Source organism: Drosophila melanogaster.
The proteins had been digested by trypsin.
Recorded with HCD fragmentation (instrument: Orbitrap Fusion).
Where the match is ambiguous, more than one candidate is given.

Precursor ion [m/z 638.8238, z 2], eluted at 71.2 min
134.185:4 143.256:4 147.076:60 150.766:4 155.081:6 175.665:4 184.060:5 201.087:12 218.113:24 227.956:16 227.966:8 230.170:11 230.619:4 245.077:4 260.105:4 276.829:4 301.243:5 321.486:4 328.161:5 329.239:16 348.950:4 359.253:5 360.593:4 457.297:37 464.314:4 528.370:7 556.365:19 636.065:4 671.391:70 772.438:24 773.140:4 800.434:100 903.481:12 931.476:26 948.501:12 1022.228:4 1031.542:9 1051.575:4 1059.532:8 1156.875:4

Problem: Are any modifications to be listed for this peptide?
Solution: Yes. Present: a TMT 6/10/11-plex tag on the N-terminus.

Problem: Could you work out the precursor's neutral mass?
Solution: 1275.633 Da = 2 × (m/z − 1.00728).

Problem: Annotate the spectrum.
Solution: y1 +Q at 147.076 | y2 +A at 218.113 | b1 +[TMT6plex]-V at 329.239 | b2 +Q at 457.297 | b3 +V at 556.365 | b4 +D at 671.391 | b5 +E at 800.434 | b6 +M at 931.476 | b7 +Q at 1059.532 | y2-NH3 at 201.087 | y3-H2O at 328.161 | a1 at 301.243 | a3 at 528.370 | a5 at 772.438 | a6 at 903.481 | a7 at 1031.542 | internal-DE at 245.077 | internal-MQ at 260.105 | cleaved tag at 230.170

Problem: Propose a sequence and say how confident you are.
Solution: [TMT6plex]-VQVDEMQAQ
Confidence: 99%
Runners-up: none

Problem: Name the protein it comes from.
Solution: Myosin heavy chain, non-muscle (zip, Q99323), residues 1160 to 1168; it is shared, with other genes numbering 1.

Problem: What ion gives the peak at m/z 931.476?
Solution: m/z 931.476 is b6: the first 6 residues (VQVDEM), charge 1+.

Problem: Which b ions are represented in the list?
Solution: b1, b2, b3, b4, b5, b6 and b7.